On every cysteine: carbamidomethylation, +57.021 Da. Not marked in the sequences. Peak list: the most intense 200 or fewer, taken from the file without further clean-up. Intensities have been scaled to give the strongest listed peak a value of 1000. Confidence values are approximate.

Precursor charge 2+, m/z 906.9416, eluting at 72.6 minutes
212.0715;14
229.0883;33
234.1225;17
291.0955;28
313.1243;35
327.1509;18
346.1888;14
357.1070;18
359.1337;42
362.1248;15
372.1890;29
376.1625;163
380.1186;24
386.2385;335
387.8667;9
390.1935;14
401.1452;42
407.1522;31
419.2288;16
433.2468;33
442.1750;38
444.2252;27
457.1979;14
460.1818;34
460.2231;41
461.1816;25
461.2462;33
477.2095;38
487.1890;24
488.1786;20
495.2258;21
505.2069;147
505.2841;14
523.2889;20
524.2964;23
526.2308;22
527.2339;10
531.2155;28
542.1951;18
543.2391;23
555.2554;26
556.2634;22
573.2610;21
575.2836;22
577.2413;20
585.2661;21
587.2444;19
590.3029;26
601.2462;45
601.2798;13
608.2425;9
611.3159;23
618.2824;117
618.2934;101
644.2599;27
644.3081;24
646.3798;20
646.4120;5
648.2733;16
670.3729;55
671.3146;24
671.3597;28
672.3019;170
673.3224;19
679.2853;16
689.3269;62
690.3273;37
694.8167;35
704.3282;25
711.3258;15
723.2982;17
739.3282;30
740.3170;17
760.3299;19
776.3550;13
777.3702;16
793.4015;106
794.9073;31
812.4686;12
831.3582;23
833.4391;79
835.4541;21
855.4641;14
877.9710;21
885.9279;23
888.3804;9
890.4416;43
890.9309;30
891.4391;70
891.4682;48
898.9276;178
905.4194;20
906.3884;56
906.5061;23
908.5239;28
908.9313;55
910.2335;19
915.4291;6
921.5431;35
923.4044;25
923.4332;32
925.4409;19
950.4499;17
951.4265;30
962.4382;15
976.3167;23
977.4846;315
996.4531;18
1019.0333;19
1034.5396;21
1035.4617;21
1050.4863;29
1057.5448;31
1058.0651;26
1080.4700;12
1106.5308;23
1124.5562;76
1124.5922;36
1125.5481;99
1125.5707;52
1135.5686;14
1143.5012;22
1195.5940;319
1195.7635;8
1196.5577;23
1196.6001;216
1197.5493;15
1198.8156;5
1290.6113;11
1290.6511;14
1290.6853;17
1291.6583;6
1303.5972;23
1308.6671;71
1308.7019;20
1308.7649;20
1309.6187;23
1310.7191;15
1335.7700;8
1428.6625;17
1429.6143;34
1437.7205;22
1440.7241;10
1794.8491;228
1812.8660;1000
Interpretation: NNFELAFSGYFHPAAK [0.99]
Molecular formula: C86H117N21O23 | Calculated mass: 1811.8631 Da | Precursor mass error: +3.0 ppm | Explained intensity: 52% | From protein: Outer membrane protein beta-barrel domain-containing protein (Fjoh_1745, A5FJ38) | Residues: 168-183 | Organism: Flavobacterium johnsoniae | Observed mass: 1811.869 Da
Assignments:
- 359.1337: b3-17
- 376.1625: b3
- 386.2385: y4
- 419.2288: internal LAFS
- 477.2095: a4
- 487.1890: b4-18
- 488.1786: b4-17
- 505.2069: b4
- 523.2889: y5
- 618.2934: b5
- 670.3729: y6
- 671.3146: b6-18
- 672.3019: b6-17
- 689.3269: b6
- 690.3273: b6 M+1
- 833.4391: y7
- 890.4416: y8
- 923.4332: b8
- 962.4382: b9-18
- 977.4846: y9
- 1106.5308: y10-18
- 1124.5562: y10
- 1143.5012: b10
- 1195.5940: y11
- 1196.6001: y11 M+1
- 1290.6511: y12-18
- 1291.6583: y12-18 M+1
- 1308.6671: y12
- 1437.7205: y13
- 1812.8660: prec

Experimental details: Species of origin: Flavobacterium johnsoniae. Experimental condition: medium: CYE medium. Proteolysis: trypsin. The peptides were measured on timsTOF Pro.